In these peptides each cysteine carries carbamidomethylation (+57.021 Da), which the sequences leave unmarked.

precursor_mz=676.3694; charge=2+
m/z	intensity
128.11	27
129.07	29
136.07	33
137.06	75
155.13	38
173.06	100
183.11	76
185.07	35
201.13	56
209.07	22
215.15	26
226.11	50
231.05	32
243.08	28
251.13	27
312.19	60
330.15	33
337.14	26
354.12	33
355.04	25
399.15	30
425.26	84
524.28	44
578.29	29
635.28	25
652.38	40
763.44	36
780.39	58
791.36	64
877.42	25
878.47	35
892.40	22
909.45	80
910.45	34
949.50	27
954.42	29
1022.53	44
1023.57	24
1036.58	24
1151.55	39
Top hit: VTELEQQVAQAK[Label:13C(6)15N(2)], 0.99
PTMs: a heavy SILAC label on K12
Precursor mass error: +0.6 ppm
Cleavages seen: 10 of 11
Protein: SH3 domain-binding protein 5-like (SH3BP5L, Q7L8J4)
Location: 243-254
Organism: Homo sapiens
Order not shown by the fragments: V1-T2
Fragment matches:
128.11	27	unassigned
129.07	29	unassigned
136.07	33	unassigned
137.06	75	y1-H2O
155.13	38	y1
173.06	100	a2
183.11	76	b2-H2O
185.07	35	unassigned
201.13	56	b2
209.07	22	y2-NH3
215.15	26	unassigned
226.11	50	y2
231.05	32	unassigned
243.08	28	unassigned
251.13	27	unassigned
312.19	60	b3-H2O
330.15	33	b3
337.14	26	y3-NH3
354.12	33	y3
355.04	25	unassigned
399.15	30	unassigned
425.26	84	y4
524.28	44	y5
578.29	29	unassigned
635.28	25	y6-NH3
652.38	40	y6
763.44	36	unassigned
780.39	58	y7
791.36	64	unassigned
877.42	25	unassigned
878.47	35	unassigned
892.40	22	y8-NH3
909.45	80	y8
910.45	34	y8 M+1
949.50	27	unassigned
954.42	29	unassigned
1022.53	44	y9
1023.57	24	y9 M+1
1036.58	24	unassigned
1151.55	39	y10

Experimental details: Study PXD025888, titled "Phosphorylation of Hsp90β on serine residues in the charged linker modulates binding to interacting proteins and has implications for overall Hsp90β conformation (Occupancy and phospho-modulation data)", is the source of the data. Sample: Homo sapiens. Which instrument? Orbitrap Fusion. Fragment masses are of low resolution, good to about 0.5 m/z.